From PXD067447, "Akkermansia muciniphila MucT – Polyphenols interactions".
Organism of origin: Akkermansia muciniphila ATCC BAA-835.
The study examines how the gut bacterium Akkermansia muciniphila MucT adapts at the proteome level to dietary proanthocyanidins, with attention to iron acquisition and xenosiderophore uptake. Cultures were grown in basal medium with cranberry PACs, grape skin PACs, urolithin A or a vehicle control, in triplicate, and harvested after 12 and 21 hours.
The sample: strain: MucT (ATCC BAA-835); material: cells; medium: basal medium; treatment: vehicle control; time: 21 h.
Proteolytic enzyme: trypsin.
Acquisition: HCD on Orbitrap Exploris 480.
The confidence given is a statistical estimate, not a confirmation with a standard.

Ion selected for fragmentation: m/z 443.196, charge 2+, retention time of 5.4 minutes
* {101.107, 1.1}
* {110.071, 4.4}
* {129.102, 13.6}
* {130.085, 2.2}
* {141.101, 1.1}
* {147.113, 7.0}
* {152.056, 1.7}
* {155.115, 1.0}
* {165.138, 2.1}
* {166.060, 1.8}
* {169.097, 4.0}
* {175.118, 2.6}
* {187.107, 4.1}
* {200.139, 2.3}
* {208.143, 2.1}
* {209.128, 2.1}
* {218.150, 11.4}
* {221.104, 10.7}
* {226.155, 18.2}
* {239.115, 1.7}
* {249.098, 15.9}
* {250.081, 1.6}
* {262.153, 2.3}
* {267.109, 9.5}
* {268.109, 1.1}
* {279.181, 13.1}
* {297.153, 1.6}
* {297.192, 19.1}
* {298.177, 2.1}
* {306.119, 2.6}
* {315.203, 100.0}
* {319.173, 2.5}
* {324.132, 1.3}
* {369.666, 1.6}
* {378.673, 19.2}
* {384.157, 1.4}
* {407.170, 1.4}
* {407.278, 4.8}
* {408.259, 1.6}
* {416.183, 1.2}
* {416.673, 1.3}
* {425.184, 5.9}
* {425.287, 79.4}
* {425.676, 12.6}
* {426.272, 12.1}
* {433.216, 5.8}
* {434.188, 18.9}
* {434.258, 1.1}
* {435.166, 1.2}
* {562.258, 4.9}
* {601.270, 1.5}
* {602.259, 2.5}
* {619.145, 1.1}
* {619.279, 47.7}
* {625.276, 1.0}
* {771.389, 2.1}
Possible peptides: {"EHGENGSR": "99%"}
PTMs: none | Theoretical neutral mass: 884.3737 Da | Bonds covered: 7 of 7 | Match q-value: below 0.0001 | Source protein: Biopolymer transporter ExbD (Amuc_0286, B2UMS2) | Position in protein: 98-105 | Protein's organism: Akkermansia muciniphila | Order not fixed by the main ion series: none
Ion assignments:
- 175.118: y1+
- 262.153: y2+
- 319.173: y3+
- 433.216: y4+
- 562.258: y5+
- 619.279: y6+
- 378.673: y7++
- 267.109: b2+
- 324.132: b3+
- 601.270: y6-H2O+
- 602.259: y6-NH3+
- 369.666: y7-H2O++
- 249.098: b2-H2O+
- 306.119: b3-H2O+
- 435.166: b4-H2O+
- 239.115: a2+
- 434.188: precursor-H2O++
- 110.071: imm(H)